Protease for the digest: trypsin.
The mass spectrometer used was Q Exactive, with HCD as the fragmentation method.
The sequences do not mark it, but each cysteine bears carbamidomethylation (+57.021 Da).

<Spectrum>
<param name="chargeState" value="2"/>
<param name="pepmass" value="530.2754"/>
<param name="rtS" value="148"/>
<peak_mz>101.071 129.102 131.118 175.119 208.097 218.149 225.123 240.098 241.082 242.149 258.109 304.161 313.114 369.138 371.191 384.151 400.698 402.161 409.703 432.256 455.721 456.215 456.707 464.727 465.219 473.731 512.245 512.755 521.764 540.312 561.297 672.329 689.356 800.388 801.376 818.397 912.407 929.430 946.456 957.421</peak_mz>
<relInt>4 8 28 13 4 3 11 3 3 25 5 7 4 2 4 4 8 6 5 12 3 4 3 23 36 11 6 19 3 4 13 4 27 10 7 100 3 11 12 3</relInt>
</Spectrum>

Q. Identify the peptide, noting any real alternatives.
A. LQEQEKER
Confidence: 99%

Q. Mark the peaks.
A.
  101.071 Q immonium
  175.119 y1
  225.123 b2-NH3
  240.098 int QE-H2O
  242.149 b2
  258.109 int QE
  304.161 y2
  371.191 b3
  400.698 y6-H2O^2
  409.703 y6^2
  432.256 y3
  464.727 y7-H2O^2
  465.219 y7-NH3^2
  473.731 y7^2
  521.764 prec-NH3^2
  561.297 y4
  672.329 y5-NH3
  689.356 y5
  800.388 y6-H2O
  801.376 y6-NH3
  818.397 y6
  929.430 y7-NH3
  946.456 y7